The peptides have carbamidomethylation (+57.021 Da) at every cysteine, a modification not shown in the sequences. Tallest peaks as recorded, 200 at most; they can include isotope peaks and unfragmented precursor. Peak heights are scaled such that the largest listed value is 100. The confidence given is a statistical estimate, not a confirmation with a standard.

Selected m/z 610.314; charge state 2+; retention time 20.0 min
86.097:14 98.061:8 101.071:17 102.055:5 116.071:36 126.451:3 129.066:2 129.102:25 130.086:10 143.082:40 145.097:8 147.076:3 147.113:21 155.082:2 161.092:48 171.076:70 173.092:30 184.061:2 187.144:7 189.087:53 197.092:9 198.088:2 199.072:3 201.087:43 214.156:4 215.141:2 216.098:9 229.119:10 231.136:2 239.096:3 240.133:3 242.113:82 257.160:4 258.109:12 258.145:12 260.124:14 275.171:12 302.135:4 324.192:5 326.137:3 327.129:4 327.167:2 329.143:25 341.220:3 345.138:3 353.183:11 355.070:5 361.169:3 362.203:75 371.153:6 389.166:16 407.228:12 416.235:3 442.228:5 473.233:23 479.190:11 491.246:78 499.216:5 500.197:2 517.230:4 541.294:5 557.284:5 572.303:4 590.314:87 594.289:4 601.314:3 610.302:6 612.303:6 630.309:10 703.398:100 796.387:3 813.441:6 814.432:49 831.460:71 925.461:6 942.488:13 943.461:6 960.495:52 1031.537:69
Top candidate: STAEQLVESQK [very strong]
Theoretical neutral mass: 1218.6092 Da
Explained intensity: 86%
Bond coverage: 9 of 10
Protein's organism: Sordaria macrospora
Order not fixed by the main ion series: S1-T2
Fragment assignments:
147.113  y1
275.171  y2
362.203  y3
491.246  y4
590.314  y5
703.398  y6
831.460  y7
416.235  y7++
960.495  y8
1031.537  y9
189.087  b2
260.124  b3
389.166  b4
517.230  b5
630.309  b6
129.102  y1-H2O
130.086  y1-NH3
257.160  y2-H2O
258.145  y2-NH3
473.233  y4-H2O
572.303  y5-H2O
813.441  y7-H2O
814.432  y7-NH3
407.228  y7-H2O++
942.488  y8-H2O
171.076  b2-H2O
242.113  b3-H2O
371.153  b4-H2O
499.216  b5-H2O
500.197  b5-NH3
612.303  b6-H2O
161.092  a2
361.169  a4
145.097  internal TA-CO
155.082  internal TA-H2O
173.092  internal TA
198.088  internal SQ-H2O
201.087  internal AE
216.098  internal SQ
229.119  internal VE
258.109  internal EQ
302.135  internal TAE
327.129  internal ESQ-H2O
329.143  internal AEQ
341.220  internal QLV
345.138  internal ESQ
442.228  internal AEQL
86.097  immonium L/I
101.071  immonium Q
102.055  immonium E

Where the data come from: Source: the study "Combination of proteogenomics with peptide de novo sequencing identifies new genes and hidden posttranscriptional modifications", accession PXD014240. The sample was taken from Sordaria macrospora. Sample details: strain: R19027 (wild type); genotype: wild type; genome: PRJNA391581; material: mycelium; time: 7 days; medium: BMM liquid medium; method: trypsin digestion, pH 8. Peptides were produced with trypsin as the protease.